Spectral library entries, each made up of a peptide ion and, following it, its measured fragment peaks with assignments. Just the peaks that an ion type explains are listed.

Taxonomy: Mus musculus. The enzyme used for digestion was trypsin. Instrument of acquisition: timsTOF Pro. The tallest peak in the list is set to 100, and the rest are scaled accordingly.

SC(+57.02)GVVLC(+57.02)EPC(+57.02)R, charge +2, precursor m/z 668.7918
305.092	13	b3
376.165	16	a4
404.165	25	b4
432.201	19	y3
503.229	12	b5
721.274	60	y5
834.359	93	y6
933.426	100	y7
1032.500	12	y8
1089.518	46	y9
Estimated confidence: 0.99